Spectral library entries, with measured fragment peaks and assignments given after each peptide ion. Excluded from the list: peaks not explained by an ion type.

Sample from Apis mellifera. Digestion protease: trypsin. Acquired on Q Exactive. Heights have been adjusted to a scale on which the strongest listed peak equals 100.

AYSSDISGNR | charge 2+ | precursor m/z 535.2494
835.389 (100) <y8>
136.076 (70) <imm. Y>
207.113 (55) <a2>
546.299 (39) <y5>
433.215 (27) <y4>
748.357 (27) <y7>
661.327 (20) <y6>
235.107 (13) <b2>
175.119 (11) <y1>
817.384 (6) <y8-H2O>
346.184 (6) <y3>
416.189 (5) <y4-NH3>
818.365 (4) <y8-NH3>
272.087 (4) <int SSD-H2O>
290.097 (4) <int SSD>
223.107 (2) <int YS-CO>
251.103 (2) <int YS>
329.157 (2) <y3-NH3>
158.092 (2) <y1-NH3>
322.139 (2) <b3>
157.061 (2) <int SS-H2O>
201.123 (2) <int IS>
272.134 (2) <y2-NH3>
529.275 (2) <y5-NH3>
304.130 (1) <b3-H2O>
175.072 (1) <int SS>
147.076 (1) <int SS-CO>
731.335 (1) <y7-NH3>
643.312 (1) <y6-H2O>
Est. probability: 99%

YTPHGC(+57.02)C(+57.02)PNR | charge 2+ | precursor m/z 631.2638
763.297 (100) <y6>
900.356 (99) <y7>
110.072 (90) <imm. H>
997.407 (64) <y8>
175.119 (20) <y1>
706.277 (14) <y5>
136.076 (9) <imm. Y>
237.126 (8) <a2>
386.213 (6) <y3>
158.093 (5) <y1-NH3>
546.244 (2) <y4>
369.189 (2) <y3-NH3>
746.264 (2) <y6-NH3>
112.087 (2) <imm. R-NH3>
883.330 (2) <y7-NH3>
265.119 (2) <b2>
157.109 (2) <y1-H2O>
Est. probability: 99%

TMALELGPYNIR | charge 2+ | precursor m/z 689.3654
719.381 (100) <y6>
832.468 (77) <y7>
961.513 (40) <y8>
233.095 (39) <b2>
175.119 (38) <y1>
304.131 (32) <b3>
1145.631 (29) <y10>
205.100 (28) <a2>
662.361 (28) <y5>
136.076 (22) <imm. Y>
1074.582 (20) <y9>
645.330 (5) <y5-NH3>
528.249 (4) <b5-H2O>
402.242 (3) <y3>
286.122 (3) <b3-H2O>
385.217 (3) <y3-NH3>
Est. probability: 99%

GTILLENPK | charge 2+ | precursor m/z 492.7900
713.419 (100) <y6>
600.334 (90) <y5>
244.165 (81) <y2>
129.102 (56) <y1-H2O>
254.149 (46) <b3-H2O>
147.113 (29) <y1>
487.252 (29) <y4>
226.155 (26) <y2-H2O>
358.208 (25) <y3>
469.236 (15) <y4-H2O>
131.082 (12) <a2>
159.077 (8) <b2>
826.497 (8) <y7>
Est. probability: 99%